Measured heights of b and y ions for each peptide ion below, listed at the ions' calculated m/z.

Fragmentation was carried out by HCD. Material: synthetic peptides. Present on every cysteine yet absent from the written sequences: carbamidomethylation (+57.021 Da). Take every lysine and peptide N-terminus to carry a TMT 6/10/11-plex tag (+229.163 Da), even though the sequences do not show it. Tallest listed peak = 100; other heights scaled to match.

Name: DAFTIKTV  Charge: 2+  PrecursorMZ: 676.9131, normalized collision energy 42
345.197; 100 = b1 | 664.350; 61 = b4 | 563.303; 43 = b3 | 576.392; 39 = y3 | 416.234; 37 = b2 | 567.850; 24 = b6++ | 777.434; 24 = b5 | 790.524; 20 = y5
1008.629; 18 = y7 | 689.476; 15 = y4 | 937.592; 11 = y6 | 618.374; 9 = b7++

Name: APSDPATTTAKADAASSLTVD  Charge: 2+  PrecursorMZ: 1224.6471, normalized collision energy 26
600.319; 100 = b4 | 1158.128; 44 = b20++ | 843.459; 41 = b13++ | 1108.594; 30 = b19++ | 1058.070; 26 = b18++ | 301.207; 25 = b1 | 914.496; 15 = b15++ | 1848.975; 15 = y17
1074.547; 12 = y20++ | 1001.528; 11 = b17++ | 958.012; 9 = b16++ | 878.978; 7 = b14++ | 785.946; 6 = b12++ | 750.427; 4 = b11++ | 1306.705; 3 = y11 | 768.409; 2 = b6
869.457; 2 = b7 | 924.991; 2 = y17++ | 970.504; 2 = b8 | 1142.589; 2 = b10

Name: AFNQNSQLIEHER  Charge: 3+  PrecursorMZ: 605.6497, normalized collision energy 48
301.207; 100 = b1 | 448.276; 55 = b2 | 175.119; 46 = y1 | 562.319; 30 = b3 | 441.220; 22 = y3 | 304.162; 14 = y2 | 570.263; 12 = y4 | 683.347; 10 = y5
690.377; 10 = b4 | 796.431; 6 = y6 | 804.420; 3 = b5 | 891.452; 2 = b6 | 1011.522; 1 = y8

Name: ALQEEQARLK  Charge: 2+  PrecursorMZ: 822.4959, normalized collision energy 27
301.207; 100 = b1 | 800.435; 94 = b5 | 671.393; 78 = b4 | 414.291; 77 = b2 | 376.276; 76 = y1 | 844.557; 73 = y5 | 542.350; 53 = b3 | 489.360; 49 = y2
973.599; 48 = y6 | 1343.784; 44 = y9 | 634.862; 42 = b9++ | 672.396; 41 = y9++ | 487.303; 40 = y6++ | 1102.642; 39 = y7 | 1268.716; 37 = b9 | 1230.700; 34 = y8
578.320; 30 = b8++ | 645.461; 19 = y3

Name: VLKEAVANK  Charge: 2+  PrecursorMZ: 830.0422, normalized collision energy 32
561.356; 100 = y3 | 376.276; 77 = y1 | 329.239; 75 = b1 | 665.927; 65 = y8++ | 731.461; 58 = y5 | 1098.729; 55 = b6 | 860.504; 54 = y6 | 928.623; 52 = b4
1330.846; 45 = y8 | 1169.766; 44 = b7 | 490.319; 39 = y2 | 999.660; 39 = b5 | 1283.809; 34 = b8 | 660.424; 33 = y4 | 799.581; 32 = b3 | 442.323; 30 = b2

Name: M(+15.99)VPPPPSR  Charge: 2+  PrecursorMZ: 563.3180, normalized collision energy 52
175.119; 100 = y1 | 476.274; 81 = b2 | 650.362; 77 = y6 | 377.206; 58 = b1 | 456.257; 57 = y4 | 553.309; 57 = y5 | 359.204; 20 = y3 | 749.430; 13 = y7
262.151; 8 = y2 | 277.158; 4 = y5++

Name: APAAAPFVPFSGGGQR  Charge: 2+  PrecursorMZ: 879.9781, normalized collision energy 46
301.207; 100 = b1 | 540.334; 47 = b4 | 469.297; 44 = b3 | 611.371; 36 = b5 | 175.119; 35 = y1 | 805.395; 23 = y8 | 398.260; 18 = b2 | 474.242; 10 = y5
1148.585; 10 = y11 | 561.274; 9 = y6 | 417.220; 6 = y4 | 855.493; 5 = b7 | 360.199; 4 = y3 | 904.464; 4 = y9 | 303.178; 3 = y2 | 1458.749; 3 = y15
708.342; 2 = y7 | 1051.532; 2 = y10 | 1219.622; 2 = y12 | 1290.659; 2 = y13 | 708.424; 1 = b6 | 1361.696; 1 = y14

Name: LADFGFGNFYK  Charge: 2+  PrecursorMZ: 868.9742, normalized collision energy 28
529.318; 100 = b3 | 1208.630; 44 = y8 | 343.254; 33 = b1 | 376.276; 28 = y1 | 414.291; 24 = b2 | 857.472; 20 = y5 | 676.387; 18 = b4 | 1061.562; 18 = y7
539.339; 17 = y2 | 880.477; 14 = b6 | 1394.694; 13 = y10 | 1323.657; 12 = y9 | 686.407; 9 = y3 | 733.408; 9 = b5 | 1198.609; 8 = b9 | 1004.540; 7 = y6
1051.541; 7 = b8 | 800.450; 6 = y4 | 1361.673; 6 = b10 | 937.498; 5 = b7

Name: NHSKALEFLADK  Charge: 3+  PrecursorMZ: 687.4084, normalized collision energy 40
376.276; 100 = y1 | 619.867; 64 = b7++ | 344.213; 37 = b1 | 562.340; 36 = y3 | 498.803; 29 = b5++ | 951.535; 29 = y6 | 693.401; 28 = b8++ | 491.303; 22 = y2
463.285; 21 = b4++ | 822.492; 21 = y5 | 481.272; 20 = b2 | 675.424; 20 = y4 | 555.345; 19 = b6++ | 790.477; 15 = y10++ | 568.304; 11 = b3 | 1064.619; 11 = y7
842.975; 10 = b11++ | 749.943; 9 = b9++ | 1135.656; 9 = y8 | 925.562; 7 = b4 | 1238.726; 6 = b7 | 859.006; 5 = y11++ | 996.599; 5 = b5 | 1109.683; 4 = b6

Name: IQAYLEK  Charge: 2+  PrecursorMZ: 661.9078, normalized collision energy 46
471.313; 100 = b2 | 343.254; 85 = b1 | 542.350; 59 = b3 | 376.276; 57 = y1 | 505.318; 30 = y2 | 705.413; 30 = b4 | 618.402; 20 = y3 | 781.466; 11 = y4
818.497; 7 = b5 | 852.503; 7 = y5 | 980.561; 5 = y6 | 947.540; 3 = b6

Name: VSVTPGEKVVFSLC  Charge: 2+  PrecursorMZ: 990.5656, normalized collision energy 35
727.953; 100 = b10++ | 678.419; 78 = b9++ | 845.003; 76 = b12++ | 801.487; 70 = b11++ | 616.387; 64 = b4 | 329.239; 54 = b1 | 1364.745; 52 = y10 | 628.884; 47 = b8++
515.339; 44 = b3 | 416.271; 43 = b2 | 901.545; 31 = b13++ | 1465.792; 16 = y11 | 899.504; 14 = b7 | 179.048; 13 = y1 | 1081.628; 13 = y7 | 1651.893; 12 = y13
292.133; 6 = y2 | 1256.761; 6 = b8 | 1267.692; 6 = y9 | 1210.670; 5 = y8 | 770.461; 4 = b6 | 1355.830; 4 = b9 | 1564.861; 4 = y12 | 682.876; 3 = y10++
379.165; 2 = y3 | 1454.898; 2 = b10 | 526.233; 1 = y4

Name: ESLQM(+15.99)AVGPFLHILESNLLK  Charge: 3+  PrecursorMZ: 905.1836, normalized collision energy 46
687.387; 100 = b4 | 376.276; 74 = y1 | 559.329; 55 = b3 | 446.245; 42 = b2 | 489.360; 42 = y2 | 905.460; 34 = b6 | 359.213; 27 = b1 | 834.423; 24 = b5
803.519; 19 = y5 | 1004.528; 19 = b7 | 1061.550; 18 = b8 | 1045.646; 16 = y7 | 602.444; 14 = y3 | 932.561; 14 = y6 | 716.487; 9 = y4 | 1158.729; 7 = y8
1305.671; 4 = b10 | 1295.788; 3 = y9 | 1418.755; 2 = b11 | 648.398; 1 = y9++

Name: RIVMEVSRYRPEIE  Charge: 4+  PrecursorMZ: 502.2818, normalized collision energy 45
429.757; 100 = b5++ | 148.060; 52 = y1 | 193.639; 40 = b1++ | 574.807; 35 = y9++ | 365.236; 31 = b4++ | 704.848; 28 = y11++ | 299.716; 20 = b3++ | 479.291; 17 = b6++
639.328; 17 = y10++ | 400.908; 16 = b8+++ | 806.404; 15 = y6 | 261.145; 14 = y2 | 386.271; 14 = b1 | 455.262; 13 = b9+++ | 858.507; 13 = b5 | 250.181; 12 = b2++
522.807; 12 = b7++ | 643.341; 12 = y5 | 487.240; 9 = y4 | 682.390; 9 = b9++ | 754.382; 9 = y12++ | 810.924; 8 = y13++